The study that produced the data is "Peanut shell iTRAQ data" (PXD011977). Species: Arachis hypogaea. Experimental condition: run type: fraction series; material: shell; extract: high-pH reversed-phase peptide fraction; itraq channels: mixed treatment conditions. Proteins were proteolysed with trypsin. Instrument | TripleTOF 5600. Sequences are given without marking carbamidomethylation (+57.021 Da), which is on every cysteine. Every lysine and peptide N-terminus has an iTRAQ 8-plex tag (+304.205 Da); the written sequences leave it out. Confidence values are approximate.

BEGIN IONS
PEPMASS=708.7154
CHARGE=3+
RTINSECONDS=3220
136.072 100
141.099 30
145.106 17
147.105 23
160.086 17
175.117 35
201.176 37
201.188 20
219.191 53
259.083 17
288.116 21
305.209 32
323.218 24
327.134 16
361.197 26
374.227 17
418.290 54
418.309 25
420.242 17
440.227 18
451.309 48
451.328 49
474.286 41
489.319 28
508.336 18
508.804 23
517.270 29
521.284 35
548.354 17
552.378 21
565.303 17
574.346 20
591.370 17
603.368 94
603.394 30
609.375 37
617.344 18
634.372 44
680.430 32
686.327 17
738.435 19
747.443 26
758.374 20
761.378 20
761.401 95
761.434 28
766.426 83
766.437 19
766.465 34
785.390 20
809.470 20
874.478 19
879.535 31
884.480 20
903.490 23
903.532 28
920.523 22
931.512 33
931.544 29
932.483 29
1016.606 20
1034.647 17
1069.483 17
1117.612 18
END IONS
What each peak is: [(175.117, "y1"), (361.197, "y2"), (474.286, "y3"), (761.401, "y6"), (874.478, "y7"), (931.512, "y8"), (761.378, "y13++"), (418.290, "b1"), (603.368, "b3"), (766.437, "b4"), (879.535, "b5"), (521.284, "y9-H2O++"), (288.116, "int SAE"), (305.209, "intact tag")]
Peptide call: LANYLEGQGISAELWR, 99%
Molecular formula: C89[13C]7H150N25[15N]O28; Calculated mass: 2123.1318 Da; Precursor error: -3.5 ppm; Explained intensity: 29%; Cleavages seen: 10 of 15; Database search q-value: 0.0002; Protein: Thymidylate kinase (Ahy_B08g092641, A0A444Y484); Order taken from the database: A2-N3, E6-Q8, S11-E13